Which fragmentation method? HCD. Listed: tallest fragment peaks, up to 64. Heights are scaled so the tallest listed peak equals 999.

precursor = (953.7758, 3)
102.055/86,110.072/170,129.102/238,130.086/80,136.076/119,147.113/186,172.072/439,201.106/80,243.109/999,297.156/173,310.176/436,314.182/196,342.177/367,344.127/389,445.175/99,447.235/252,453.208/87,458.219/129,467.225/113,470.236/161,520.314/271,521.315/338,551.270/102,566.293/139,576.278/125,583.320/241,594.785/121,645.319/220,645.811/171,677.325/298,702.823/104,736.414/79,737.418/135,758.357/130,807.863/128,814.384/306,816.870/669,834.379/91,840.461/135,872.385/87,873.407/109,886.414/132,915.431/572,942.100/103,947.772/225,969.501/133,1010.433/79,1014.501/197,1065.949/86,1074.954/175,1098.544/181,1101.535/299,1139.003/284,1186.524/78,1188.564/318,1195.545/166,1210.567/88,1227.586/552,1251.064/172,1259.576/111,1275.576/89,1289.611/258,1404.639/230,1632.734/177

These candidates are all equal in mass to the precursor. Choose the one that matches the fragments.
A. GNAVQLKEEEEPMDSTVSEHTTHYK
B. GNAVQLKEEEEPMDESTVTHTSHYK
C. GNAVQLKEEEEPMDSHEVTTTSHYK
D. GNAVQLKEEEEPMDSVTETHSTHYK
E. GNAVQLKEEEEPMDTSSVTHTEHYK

E = GNAVQLKEEEEPMDTSSVTHTEHYK. Ion matches (b and y): 28 for A, 25 for B, 24 for C, 25 for D and 33 for E.

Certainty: 0.99
Interpreted peaks:
102.06  immonium E
110.07  immonium H
129.10  y1-H2O
130.09  y1-NH3
136.08  immonium Y
147.11  y1
172.07  b2
243.11  b3
310.18  y2
314.18  a4
342.18  b4
344.13  internal PMD
445.18  internal PMDT
447.24  y3
453.21  b5-NH3
458.22  y7++
470.24  b5
551.27  y9++
566.29  b6-NH3
576.28  y4
583.32  b6
594.79  y10++
677.33  y5
702.82  y12++
807.86  y14-H2O++
814.38  y6
816.87  y14++
840.46  b8
872.39  y15-H2O++
915.43  y7
947.77  precursor-H2O+++
969.50  b9
1010.43  y17++
1014.50  y8
1065.95  y18-H2O++
1074.95  y18++
1098.54  b10
1101.54  y9
1139.00  y19++
1188.56  y10
1195.55  y20++
1210.57  b11-NH3
1227.59  b11
1251.06  y21-NH3++
1259.58  y21++
1275.58  b23++
1289.61  y11
1404.64  y12
1632.73  y14